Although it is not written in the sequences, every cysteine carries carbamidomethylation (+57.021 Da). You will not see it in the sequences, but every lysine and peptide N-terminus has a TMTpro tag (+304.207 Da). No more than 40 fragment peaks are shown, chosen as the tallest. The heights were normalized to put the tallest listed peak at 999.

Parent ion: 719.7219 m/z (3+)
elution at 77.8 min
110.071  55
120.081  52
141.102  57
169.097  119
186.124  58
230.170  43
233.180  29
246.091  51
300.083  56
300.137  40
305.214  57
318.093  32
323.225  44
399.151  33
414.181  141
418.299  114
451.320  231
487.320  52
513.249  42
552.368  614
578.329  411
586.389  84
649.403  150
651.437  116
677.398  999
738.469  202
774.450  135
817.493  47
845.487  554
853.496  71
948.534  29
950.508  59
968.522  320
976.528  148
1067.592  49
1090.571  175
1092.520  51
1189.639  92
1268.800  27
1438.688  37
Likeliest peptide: LCVPAMNVN[Deamidated]DSVTK, confident
PTMs: deamidation on N9; Formula: C80[13C]14H159N19[15N]4O29S2; Calculated mass: 2156.1467 Da; Error: -1.3 ppm; Backbone bonds with an ion: 13 of 13
Fragment assignments: 451.32 (y(1)), 552.37 (y(2)), 651.44 (y(3)), 738.47 (y(4)), 853.50 (y(5)), 968.52 (y(6)), 1067.59 (y(7)), 418.30 (b(1)), 578.33 (b(2)), 677.40 (b(3)), 774.45 (b(4)), 845.49 (b(5)), 976.53 (b(6)), 1090.57 (b(7)), 1189.64 (b(8)), 950.51 (y(6)-H2O), 649.40 (a(3)), 817.49 (a(5)), 948.53 (a(6)), 141.10 (PA-CO internal), 169.10 (PA internal), 246.09 (MN internal), 300.08 (N[Deamidated]DS-H2O internal), 300.14 (PAM internal), 318.09 (N[Deamidated]DS internal), 414.18 (PAMN internal), 513.25 (PAMNV internal), 305.21 (intact tag)

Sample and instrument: The specimen is from Rattus norvegicus. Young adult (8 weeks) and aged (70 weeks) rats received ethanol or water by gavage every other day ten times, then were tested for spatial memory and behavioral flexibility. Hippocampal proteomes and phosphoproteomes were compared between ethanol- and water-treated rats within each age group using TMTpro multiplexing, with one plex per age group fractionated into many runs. Proteins were subjected to digestion with trypsin. The spectra were recorded on Q Exactive HF.